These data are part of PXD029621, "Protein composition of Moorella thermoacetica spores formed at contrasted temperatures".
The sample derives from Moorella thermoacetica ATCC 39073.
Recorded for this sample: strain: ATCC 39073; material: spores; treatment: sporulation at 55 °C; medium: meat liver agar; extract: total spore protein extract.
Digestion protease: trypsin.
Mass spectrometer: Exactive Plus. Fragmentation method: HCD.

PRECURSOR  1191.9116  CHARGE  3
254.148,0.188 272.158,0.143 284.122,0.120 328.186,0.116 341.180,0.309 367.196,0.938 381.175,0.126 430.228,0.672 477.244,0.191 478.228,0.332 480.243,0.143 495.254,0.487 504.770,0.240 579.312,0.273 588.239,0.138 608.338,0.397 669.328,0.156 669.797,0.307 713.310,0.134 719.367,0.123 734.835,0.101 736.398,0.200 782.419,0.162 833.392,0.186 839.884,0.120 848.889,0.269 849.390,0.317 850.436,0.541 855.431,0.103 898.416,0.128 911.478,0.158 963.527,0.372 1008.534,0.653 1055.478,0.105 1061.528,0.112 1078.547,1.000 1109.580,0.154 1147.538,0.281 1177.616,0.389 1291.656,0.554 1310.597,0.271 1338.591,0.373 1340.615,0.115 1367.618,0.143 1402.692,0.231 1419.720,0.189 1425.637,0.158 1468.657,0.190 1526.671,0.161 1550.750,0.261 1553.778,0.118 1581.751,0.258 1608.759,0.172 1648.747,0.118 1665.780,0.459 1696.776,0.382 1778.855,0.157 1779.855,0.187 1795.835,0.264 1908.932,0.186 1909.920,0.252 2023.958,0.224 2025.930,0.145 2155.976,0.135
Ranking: {"AVTSPGEGRYEYGTIDVLDMQNVDLNQLQYGK": "99%"}
Calculated mass: 3572.7093 Da
Precursor error: +1.0 ppm
Share of listed intensity explained: 71%
Precursor neutral mass: 3572.713 Da
Peak labels: b3-H2O at 254.15, b3 at 272.16, internal-PGE at 284.12, internal-IDV at 328.19, b4-H2O at 341.18, y3 at 367.20, y4-H2O at 477.24, y4-NH3 at 478.23, y4 at 495.25, y5 at 608.34, y6-NH3 at 719.37, b14^2 at 734.84, y6 at 736.40, y14^2 at 833.39, b16-H2O^2 at 839.88, b16^2 at 848.89, b16^2 13C at 849.39, y7 at 850.44, b9 at 855.43, b17^2 at 898.42, y8 at 963.53, y9-NH3 at 1061.53, y9 at 1078.55, b11 at 1147.54, y10 at 1177.62, y11 at 1291.66, b12 at 1310.60, b13 at 1367.62, y12-NH3 at 1402.69, y12 at 1419.72, b14 at 1468.66, y13 at 1550.75, b15 at 1581.75, y14-NH3 at 1648.75, y14 at 1665.78, b16 at 1696.78, y15 at 1778.86, y15 13C at 1779.86, b17 at 1795.84, b18 at 1908.93, b18 13C at 1909.92, b19 at 2023.96